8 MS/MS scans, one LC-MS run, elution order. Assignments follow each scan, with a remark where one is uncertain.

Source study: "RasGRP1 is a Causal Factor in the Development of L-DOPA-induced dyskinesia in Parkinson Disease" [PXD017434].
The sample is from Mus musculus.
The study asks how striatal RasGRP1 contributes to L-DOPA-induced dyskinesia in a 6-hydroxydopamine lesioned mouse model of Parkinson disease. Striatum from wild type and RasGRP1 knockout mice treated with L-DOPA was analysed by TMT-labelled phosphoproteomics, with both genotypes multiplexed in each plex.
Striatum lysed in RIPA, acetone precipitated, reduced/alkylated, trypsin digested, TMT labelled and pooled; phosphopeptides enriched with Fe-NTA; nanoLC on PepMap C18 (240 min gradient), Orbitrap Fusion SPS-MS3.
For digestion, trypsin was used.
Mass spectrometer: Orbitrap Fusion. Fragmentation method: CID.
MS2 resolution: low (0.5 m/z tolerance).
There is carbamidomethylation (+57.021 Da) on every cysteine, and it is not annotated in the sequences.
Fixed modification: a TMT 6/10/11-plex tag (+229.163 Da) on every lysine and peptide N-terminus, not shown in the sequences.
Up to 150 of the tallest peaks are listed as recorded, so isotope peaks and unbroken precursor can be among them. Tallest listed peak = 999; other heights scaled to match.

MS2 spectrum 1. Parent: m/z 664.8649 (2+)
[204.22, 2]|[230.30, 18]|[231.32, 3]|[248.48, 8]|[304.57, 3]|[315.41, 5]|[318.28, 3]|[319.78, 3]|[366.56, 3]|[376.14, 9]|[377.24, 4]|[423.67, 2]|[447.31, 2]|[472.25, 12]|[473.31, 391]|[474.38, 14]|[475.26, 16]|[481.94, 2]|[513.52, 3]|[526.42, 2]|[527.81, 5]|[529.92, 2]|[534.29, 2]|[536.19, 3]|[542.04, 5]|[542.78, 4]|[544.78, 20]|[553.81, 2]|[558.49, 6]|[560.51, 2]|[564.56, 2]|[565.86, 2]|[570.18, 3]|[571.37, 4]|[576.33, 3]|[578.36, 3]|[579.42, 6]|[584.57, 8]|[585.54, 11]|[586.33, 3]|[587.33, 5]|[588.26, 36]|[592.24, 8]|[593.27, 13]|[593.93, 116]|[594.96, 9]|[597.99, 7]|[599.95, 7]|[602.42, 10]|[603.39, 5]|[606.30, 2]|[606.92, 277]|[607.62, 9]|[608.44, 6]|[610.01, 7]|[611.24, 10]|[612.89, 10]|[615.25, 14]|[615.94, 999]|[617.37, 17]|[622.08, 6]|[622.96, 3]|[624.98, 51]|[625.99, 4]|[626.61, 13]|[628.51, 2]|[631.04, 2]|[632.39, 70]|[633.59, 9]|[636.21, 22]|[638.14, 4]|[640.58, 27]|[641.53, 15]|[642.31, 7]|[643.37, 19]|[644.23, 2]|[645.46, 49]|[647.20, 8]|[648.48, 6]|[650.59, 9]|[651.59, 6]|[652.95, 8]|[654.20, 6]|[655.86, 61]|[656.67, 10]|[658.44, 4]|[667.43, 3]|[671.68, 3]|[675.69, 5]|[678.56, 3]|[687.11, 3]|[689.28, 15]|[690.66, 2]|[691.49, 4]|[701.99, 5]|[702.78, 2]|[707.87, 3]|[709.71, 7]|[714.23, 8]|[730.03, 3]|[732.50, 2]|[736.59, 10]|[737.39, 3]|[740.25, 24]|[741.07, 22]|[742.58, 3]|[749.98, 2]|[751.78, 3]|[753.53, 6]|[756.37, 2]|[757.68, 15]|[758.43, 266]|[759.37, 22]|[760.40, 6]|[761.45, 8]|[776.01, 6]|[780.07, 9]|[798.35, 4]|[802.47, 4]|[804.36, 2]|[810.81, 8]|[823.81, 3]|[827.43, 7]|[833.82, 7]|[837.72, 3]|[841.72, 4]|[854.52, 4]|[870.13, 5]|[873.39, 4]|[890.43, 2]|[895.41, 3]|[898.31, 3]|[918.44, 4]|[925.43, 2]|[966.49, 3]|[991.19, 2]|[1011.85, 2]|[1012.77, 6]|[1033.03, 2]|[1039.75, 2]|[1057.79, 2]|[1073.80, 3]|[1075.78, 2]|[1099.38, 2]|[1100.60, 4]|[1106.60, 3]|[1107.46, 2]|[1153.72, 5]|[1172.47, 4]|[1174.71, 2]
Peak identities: 473.31 -> y2 | 640.58 -> y3 | 588.26 -> b4 | 758.43 -> b6-H3PO4 | 615.94 -> precursor-H3PO4++ | 655.86 -> precursor-H2O++ | 474.38 -> y2 M+1 | 759.37 -> b6-H3PO4 M+1
Top candidate: SSAITS[Phospho]PK
ID confidence: confident
Also possible: none close

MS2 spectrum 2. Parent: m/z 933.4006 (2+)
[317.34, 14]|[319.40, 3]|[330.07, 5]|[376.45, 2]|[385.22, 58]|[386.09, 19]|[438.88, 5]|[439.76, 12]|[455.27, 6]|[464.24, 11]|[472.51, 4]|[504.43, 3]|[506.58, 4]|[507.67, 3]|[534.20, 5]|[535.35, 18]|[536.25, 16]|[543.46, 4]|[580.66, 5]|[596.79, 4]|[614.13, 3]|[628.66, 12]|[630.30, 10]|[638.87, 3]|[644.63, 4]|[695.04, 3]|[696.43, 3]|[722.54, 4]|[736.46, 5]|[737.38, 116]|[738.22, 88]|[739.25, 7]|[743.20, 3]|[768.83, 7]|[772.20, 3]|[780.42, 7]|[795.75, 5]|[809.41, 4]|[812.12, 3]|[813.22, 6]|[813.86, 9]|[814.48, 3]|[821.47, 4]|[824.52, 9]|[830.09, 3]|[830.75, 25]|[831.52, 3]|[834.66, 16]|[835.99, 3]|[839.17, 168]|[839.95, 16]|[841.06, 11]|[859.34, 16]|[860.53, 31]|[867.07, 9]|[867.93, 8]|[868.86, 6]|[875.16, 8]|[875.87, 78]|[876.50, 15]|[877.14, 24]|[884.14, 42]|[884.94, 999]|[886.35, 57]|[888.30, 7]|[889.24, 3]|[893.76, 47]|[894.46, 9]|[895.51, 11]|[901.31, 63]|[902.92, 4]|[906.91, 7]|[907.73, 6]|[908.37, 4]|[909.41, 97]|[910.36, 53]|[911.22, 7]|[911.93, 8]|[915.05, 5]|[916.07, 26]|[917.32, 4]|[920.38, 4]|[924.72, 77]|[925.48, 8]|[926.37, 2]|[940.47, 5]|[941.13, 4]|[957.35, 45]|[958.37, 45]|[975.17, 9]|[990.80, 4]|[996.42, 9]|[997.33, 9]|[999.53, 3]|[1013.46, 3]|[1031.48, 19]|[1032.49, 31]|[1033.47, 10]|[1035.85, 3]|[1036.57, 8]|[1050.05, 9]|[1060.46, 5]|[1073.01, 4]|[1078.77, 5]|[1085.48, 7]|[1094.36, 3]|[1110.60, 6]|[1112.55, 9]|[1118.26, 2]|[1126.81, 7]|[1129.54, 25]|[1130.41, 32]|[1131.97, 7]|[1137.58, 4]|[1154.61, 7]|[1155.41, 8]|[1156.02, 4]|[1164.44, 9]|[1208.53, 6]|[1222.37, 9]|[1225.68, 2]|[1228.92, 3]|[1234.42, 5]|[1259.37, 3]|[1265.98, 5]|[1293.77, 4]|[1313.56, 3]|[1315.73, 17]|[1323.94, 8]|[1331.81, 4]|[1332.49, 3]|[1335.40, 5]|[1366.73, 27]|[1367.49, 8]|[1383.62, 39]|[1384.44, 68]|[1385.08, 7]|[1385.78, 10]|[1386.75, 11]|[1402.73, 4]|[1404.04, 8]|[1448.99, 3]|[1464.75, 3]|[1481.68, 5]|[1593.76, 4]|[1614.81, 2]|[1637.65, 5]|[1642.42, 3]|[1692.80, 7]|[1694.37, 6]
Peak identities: 385.22 -> y3 | 957.35 -> y8 | 1129.54 -> y10 | 737.38 -> b5 | 909.41 -> b7 | 1384.44 -> y13-H2O | 1383.62 -> b12-H3PO4 | 386.09 -> y3 M+1 | 910.36 -> b7 M+1
Top candidate: SFASDGDSGTCS[Phospho]PLR
ID confidence: leaning
Also possible: SFASDGDS[Phospho]GTCSPLR, doubtful; SFASDGDSGT[Phospho]CSPLR, doubtful

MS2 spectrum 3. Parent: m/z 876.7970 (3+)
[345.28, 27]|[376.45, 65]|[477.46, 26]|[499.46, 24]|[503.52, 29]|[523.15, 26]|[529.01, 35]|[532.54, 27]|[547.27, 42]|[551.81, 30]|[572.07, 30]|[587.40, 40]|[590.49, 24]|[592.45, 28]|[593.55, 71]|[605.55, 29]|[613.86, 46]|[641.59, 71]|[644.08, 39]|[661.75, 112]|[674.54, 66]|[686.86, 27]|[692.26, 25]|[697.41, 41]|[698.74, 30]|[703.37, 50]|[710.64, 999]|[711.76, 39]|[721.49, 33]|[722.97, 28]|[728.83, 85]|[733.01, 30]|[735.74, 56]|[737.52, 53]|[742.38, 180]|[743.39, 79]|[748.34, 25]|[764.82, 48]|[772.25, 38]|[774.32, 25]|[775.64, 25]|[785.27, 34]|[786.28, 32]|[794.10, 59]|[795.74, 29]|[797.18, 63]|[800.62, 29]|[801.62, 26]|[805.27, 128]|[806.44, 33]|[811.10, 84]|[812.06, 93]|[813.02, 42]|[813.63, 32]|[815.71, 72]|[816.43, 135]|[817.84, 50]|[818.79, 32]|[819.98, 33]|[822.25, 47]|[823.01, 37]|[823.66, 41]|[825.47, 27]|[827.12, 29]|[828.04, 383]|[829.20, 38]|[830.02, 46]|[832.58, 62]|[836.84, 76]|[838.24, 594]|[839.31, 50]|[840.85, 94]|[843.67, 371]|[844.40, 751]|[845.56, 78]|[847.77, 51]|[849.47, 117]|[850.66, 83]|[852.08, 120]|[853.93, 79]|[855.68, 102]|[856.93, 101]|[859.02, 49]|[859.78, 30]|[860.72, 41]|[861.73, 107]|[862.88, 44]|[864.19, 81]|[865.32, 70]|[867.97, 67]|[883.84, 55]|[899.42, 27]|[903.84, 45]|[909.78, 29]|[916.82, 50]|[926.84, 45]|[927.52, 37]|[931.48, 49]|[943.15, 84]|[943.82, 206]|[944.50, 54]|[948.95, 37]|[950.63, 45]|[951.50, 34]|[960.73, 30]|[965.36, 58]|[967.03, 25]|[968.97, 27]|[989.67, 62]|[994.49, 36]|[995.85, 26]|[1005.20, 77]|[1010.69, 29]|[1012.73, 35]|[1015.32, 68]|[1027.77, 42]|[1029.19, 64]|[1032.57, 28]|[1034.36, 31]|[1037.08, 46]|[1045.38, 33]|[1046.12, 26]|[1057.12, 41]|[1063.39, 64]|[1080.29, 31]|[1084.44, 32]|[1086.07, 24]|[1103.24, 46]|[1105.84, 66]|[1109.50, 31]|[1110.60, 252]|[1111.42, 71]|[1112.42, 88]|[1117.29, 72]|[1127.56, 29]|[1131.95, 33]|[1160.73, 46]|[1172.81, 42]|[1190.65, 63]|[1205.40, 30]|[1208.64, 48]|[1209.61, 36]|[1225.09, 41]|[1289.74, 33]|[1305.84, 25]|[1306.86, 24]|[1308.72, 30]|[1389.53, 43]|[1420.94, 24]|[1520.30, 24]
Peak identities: no assignments
Top candidate: no reliable match

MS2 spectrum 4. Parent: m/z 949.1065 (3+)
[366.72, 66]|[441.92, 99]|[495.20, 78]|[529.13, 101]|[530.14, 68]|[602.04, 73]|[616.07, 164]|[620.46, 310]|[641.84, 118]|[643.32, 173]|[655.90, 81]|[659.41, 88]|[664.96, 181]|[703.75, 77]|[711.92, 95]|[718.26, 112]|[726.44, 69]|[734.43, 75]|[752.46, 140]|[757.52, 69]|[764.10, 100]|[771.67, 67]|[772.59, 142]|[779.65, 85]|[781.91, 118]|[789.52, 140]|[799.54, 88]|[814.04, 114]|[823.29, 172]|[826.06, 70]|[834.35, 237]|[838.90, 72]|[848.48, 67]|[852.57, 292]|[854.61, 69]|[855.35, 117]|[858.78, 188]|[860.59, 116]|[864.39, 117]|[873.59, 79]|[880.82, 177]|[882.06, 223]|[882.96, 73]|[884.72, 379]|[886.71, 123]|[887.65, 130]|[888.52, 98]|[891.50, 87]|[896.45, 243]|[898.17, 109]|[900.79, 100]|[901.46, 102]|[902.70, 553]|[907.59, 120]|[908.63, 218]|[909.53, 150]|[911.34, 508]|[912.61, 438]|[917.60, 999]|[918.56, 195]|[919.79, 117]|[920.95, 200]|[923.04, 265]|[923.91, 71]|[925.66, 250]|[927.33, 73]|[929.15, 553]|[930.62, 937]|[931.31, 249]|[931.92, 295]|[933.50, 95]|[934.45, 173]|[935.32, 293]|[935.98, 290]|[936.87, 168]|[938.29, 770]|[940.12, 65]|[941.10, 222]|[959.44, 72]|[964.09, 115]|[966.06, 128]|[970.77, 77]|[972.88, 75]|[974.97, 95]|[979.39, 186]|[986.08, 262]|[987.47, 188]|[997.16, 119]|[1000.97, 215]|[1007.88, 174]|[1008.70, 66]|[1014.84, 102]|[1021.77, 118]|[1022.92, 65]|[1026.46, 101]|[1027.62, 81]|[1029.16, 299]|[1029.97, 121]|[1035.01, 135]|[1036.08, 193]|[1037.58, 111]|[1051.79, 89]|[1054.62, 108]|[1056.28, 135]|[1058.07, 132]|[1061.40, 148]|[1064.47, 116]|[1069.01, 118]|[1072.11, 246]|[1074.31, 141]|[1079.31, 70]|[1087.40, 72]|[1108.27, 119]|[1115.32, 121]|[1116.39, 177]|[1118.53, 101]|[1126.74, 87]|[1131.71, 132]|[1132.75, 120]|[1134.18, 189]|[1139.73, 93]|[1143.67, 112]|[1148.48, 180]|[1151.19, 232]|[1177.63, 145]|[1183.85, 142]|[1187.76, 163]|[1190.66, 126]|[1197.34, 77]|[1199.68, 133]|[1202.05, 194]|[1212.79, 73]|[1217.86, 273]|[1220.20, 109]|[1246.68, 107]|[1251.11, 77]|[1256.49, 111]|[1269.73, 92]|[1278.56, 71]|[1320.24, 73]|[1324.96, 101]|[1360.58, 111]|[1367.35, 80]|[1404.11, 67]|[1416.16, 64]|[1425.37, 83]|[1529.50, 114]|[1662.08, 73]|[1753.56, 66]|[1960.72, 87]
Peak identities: no assignments
Top candidate: unassigned

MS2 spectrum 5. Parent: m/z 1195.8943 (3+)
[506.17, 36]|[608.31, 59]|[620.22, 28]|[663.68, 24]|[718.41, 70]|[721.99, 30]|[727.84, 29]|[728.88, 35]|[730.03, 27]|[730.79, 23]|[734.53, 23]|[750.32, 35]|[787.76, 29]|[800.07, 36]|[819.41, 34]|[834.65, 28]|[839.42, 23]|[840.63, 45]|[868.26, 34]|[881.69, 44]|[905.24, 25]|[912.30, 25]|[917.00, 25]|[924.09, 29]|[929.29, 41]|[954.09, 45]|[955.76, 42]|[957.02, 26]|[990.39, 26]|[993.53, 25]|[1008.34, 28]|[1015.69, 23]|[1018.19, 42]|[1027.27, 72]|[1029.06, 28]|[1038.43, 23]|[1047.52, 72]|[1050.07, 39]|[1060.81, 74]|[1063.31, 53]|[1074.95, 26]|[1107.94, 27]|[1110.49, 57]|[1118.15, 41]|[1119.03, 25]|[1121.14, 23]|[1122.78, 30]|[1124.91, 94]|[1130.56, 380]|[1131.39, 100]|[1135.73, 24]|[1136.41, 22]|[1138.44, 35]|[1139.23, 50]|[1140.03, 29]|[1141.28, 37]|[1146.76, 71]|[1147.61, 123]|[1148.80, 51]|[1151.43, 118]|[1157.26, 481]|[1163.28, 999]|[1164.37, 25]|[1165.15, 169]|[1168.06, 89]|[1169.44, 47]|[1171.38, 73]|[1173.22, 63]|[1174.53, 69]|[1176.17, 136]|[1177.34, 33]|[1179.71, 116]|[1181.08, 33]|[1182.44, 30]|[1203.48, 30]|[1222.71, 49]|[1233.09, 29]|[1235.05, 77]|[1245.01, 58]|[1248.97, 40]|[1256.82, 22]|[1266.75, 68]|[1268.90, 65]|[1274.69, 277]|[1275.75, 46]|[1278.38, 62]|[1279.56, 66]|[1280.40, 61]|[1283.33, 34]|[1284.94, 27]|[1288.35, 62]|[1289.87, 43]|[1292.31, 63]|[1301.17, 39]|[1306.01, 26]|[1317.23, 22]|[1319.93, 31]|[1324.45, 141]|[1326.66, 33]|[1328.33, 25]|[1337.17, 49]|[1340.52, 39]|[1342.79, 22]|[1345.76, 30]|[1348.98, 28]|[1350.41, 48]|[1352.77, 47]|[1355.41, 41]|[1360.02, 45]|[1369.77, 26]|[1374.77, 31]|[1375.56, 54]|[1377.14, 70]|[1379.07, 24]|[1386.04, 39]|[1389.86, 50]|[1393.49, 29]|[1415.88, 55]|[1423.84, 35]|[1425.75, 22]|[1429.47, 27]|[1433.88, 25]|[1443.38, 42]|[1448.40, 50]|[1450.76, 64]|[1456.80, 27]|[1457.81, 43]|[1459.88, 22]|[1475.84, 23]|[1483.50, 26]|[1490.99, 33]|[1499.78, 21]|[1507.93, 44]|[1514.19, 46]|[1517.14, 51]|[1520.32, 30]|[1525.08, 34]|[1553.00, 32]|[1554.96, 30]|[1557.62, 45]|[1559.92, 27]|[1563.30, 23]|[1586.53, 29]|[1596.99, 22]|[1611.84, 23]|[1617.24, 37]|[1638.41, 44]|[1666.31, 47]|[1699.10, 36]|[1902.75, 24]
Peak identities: 1179.71 -> y8-NH3 | 1274.69 -> y22-H3PO4++ | 1433.88 -> b25-H3PO4++
Top candidate: TLEVVS[Phospho]PSQS[Phospho]VTGSAGHTPYYQSPTDEK isolated at M+2
ID confidence: doubtful
Also possible: TLEVVS[Phospho]PSQSVTGSAGHT[Phospho]PYYQSPTDEK isolated at M+2, doubtful; TLEVVS[Phospho]PSQSVTGSAGHTPYYQS[Phospho]PTDEK isolated at M+2, doubtful; TLEVVS[Phospho]PSQSVT[Phospho]GSAGHTPYYQSPTDEK isolated at M+2, doubtful

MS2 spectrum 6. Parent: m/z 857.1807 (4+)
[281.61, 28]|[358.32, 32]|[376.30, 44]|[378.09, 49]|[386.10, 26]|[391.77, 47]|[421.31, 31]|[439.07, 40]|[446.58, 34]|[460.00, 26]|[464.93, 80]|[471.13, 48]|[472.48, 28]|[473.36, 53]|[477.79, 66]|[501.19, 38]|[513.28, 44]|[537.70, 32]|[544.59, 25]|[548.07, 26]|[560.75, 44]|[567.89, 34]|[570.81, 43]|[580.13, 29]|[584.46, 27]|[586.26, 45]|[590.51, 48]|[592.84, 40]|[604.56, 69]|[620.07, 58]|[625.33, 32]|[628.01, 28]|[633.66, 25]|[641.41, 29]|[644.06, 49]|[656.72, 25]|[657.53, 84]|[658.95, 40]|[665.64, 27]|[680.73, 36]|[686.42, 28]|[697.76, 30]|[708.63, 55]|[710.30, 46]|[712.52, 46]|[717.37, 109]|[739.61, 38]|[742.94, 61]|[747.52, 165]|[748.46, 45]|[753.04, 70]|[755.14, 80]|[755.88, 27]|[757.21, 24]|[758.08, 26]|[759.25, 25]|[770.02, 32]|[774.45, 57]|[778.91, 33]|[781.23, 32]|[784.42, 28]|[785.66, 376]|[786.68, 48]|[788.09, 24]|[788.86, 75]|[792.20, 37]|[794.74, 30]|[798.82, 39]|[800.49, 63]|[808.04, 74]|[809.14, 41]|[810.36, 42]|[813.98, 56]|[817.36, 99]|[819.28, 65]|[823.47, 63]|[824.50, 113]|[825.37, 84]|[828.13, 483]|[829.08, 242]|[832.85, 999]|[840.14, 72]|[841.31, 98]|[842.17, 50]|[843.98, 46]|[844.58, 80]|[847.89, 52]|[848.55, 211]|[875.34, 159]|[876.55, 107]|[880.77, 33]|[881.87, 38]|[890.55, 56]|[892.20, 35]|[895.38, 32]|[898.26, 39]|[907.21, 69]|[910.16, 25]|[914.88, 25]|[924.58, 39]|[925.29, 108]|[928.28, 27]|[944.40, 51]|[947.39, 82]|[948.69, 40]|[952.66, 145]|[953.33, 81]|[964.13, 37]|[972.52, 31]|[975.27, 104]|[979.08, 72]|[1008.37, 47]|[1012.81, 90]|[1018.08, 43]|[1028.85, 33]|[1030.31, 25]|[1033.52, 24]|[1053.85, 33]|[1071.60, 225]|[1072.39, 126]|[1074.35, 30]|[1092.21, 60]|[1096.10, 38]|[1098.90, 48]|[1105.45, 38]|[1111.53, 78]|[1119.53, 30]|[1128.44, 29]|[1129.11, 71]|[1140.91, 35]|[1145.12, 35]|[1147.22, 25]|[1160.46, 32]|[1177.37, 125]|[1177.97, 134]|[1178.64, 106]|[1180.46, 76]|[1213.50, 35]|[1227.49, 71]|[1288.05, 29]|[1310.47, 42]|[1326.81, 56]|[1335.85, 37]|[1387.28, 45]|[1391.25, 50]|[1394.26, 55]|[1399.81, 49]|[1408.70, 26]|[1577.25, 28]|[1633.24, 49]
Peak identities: 376.30 -> y1 | 513.28 -> y2 | 641.41 -> y3 | 841.31 -> y5 | 1008.37 -> y6 | 1177.37 -> y17++ | 785.66 -> y17+++ | 947.39 -> y22+++ | 586.26 -> b3 | 717.37 -> b4 | 774.45 -> b5 | 875.34 -> b6 | 972.52 -> b7 | 1071.60 -> b8 | 824.50 -> y5-NH3 | 657.53 -> y9-H3PO4++ | 832.85 -> precursor-H3PO4++++ | 842.17 -> y5 M+1
Top candidate: QDIMGTPVPETTLYHTFQQS[Phospho]SLQHK isolated at M+1
ID confidence: tentative
Also possible: QDIMGTPVPETTLYHT[Phospho]FQQSSLQHK isolated at M+1, doubtful; QDIMGTPVPETTLYHTFQQSS[Phospho]LQHK isolated at M+1, doubtful; QDIMGTPVPET[Phospho]TLYHTFQQSSLQHK isolated at M+1, doubtful

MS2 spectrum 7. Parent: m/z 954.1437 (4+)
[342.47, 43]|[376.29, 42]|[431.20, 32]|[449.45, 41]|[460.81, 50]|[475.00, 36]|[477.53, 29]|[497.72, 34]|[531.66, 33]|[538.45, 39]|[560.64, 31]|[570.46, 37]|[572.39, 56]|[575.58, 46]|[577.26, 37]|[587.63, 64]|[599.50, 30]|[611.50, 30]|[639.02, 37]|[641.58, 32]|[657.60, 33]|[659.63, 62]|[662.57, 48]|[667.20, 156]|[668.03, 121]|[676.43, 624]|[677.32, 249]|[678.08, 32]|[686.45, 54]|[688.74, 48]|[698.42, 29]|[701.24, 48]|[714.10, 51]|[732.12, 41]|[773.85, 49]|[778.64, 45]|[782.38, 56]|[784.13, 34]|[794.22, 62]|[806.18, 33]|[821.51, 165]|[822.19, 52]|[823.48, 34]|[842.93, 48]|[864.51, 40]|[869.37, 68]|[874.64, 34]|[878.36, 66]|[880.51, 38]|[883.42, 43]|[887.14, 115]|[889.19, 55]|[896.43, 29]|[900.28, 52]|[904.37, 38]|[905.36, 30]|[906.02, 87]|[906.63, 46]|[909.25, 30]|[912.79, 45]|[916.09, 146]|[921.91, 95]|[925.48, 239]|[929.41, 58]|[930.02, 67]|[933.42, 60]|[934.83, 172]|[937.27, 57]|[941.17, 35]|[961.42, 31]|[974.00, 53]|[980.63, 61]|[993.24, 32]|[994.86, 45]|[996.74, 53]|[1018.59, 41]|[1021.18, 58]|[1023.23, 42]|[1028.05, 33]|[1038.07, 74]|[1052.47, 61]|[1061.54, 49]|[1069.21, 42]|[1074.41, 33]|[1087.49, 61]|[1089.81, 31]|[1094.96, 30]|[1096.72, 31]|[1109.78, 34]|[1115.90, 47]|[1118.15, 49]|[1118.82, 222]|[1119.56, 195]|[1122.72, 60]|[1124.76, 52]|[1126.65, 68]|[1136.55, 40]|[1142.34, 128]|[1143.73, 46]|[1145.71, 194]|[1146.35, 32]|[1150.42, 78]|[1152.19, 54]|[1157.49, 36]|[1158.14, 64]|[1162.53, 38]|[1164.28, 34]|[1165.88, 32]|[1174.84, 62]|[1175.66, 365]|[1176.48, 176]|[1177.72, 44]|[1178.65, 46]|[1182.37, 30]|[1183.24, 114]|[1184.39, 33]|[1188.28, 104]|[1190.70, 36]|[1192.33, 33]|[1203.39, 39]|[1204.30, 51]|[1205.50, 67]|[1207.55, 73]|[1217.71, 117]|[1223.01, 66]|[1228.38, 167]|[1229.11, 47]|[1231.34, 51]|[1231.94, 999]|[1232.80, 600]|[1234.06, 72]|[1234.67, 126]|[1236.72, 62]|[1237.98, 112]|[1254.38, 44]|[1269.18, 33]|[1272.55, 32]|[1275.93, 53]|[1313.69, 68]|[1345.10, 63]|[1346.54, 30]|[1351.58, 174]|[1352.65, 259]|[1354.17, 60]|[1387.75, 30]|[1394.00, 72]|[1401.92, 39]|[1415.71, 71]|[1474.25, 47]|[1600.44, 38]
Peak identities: 782.38 -> y8 | 896.43 -> y10 | 1351.58 -> y14 | 676.43 -> y14++ | 1188.28 -> y23++ | 1118.82 -> b16++ | 1231.94 -> b18++ | 1352.65 -> b21-H3PO4++
Top candidate: FYYS[Phospho]EEDHGDGCSYTDLLPQDDGGGGGYSSVR isolated at M+1
ID confidence: tentative
Also possible: FYYSEEDHGDGCSYT[Phospho]DLLPQDDGGGGGYSSVR isolated at M+1, doubtful; FYYSEEDHGDGCS[Phospho]YTDLLPQDDGGGGGYSSVR isolated at M+1, doubtful; FYYSEEDHGDGCSY[Phospho]TDLLPQDDGGGGGYSSVR isolated at M+1, doubtful

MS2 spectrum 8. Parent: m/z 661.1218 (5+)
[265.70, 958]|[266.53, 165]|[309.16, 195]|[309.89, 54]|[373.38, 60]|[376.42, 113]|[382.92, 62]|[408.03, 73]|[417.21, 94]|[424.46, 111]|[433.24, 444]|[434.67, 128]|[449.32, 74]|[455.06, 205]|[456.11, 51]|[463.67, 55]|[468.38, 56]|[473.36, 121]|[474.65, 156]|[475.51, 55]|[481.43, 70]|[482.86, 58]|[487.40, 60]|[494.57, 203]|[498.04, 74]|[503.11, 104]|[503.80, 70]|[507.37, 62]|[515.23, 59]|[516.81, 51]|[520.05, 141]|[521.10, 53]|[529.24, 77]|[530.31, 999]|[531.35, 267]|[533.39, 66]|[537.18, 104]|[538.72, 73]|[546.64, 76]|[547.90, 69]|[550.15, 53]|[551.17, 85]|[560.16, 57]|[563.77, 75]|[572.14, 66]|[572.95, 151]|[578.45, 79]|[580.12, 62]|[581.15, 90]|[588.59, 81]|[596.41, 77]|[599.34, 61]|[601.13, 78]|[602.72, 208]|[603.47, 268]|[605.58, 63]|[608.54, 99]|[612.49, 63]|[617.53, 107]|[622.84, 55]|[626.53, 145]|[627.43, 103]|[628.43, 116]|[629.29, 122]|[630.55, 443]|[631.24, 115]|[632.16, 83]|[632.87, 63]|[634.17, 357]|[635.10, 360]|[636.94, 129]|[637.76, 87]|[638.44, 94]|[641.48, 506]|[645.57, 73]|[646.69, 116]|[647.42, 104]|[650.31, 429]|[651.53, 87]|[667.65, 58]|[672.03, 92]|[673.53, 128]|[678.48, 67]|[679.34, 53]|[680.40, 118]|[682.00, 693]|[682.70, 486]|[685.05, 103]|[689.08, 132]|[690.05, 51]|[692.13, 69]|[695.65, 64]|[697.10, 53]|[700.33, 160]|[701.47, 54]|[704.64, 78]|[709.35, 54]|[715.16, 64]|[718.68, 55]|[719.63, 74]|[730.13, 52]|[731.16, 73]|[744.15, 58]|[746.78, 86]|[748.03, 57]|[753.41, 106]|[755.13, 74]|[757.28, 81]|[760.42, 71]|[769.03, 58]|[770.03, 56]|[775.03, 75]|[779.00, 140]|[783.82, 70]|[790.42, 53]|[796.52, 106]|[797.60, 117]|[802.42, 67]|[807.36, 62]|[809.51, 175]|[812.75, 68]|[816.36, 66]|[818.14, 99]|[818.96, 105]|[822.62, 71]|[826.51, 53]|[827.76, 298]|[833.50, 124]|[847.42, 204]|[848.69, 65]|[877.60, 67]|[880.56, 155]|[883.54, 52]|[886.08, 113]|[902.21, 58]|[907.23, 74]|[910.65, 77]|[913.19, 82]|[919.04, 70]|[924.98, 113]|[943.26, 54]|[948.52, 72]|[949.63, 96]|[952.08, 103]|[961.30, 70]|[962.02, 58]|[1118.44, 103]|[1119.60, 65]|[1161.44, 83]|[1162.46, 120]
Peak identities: 376.42 -> y1 | 433.24 -> y2 | 530.31 -> y3 | 265.70 -> y3++ | 617.53 -> y4 | 682.00 -> y11++ | 537.18 -> b3 | 700.33 -> b4 | 847.42 -> b5 | 948.52 -> b6 | 641.48 -> precursor-H3PO4^5 | 531.35 -> y3 M+1 | 701.47 -> b4 M+1
Top candidate: GYSYFTGSS[Phospho]PPLSPSTPSESPTFSPGK isolated at M+1
ID confidence: tentative
Also possible: GYSYFTGSSPPLS[Phospho]PSTPSESPTFSPGK isolated at M+1, doubtful; GYSYFTGS[Phospho]SPPLSPSTPSESPTFSPGK isolated at M+1, doubtful; GYSYFTGSSPPLSPSTPSES[Phospho]PTFSPGK isolated at M+1, doubtful